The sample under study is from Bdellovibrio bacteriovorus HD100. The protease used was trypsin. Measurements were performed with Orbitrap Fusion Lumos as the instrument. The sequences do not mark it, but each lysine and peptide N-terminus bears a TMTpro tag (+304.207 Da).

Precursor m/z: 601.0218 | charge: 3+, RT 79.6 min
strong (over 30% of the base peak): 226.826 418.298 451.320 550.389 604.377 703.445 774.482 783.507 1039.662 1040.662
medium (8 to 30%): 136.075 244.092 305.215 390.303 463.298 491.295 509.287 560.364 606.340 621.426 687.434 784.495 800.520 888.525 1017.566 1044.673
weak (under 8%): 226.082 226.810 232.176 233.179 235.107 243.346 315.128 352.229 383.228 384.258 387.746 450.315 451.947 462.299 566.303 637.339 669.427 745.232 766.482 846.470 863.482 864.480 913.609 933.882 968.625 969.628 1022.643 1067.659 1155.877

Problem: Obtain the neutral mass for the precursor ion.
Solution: A neutral mass of 1800.044 Da follows from (m/z − 1.00728) × 3.

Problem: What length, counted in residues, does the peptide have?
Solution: It contains 10 residues.

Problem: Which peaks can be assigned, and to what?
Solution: y1 +K (451.320); y2 +V (550.389); y3 +A (621.426); y4 +Y (784.495); b1 +W (491.295); b2 +L (604.377); b3 +V (703.445); b4 +A (774.482); b5 +N (888.525); b6 +E (1017.566); y4-H2O (766.482); a1 (463.298); int ANE (315.128); imm(Y) (136.075); whole tag (305.215)

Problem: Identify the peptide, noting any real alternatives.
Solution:
#1 WLVANEYAVK (99%)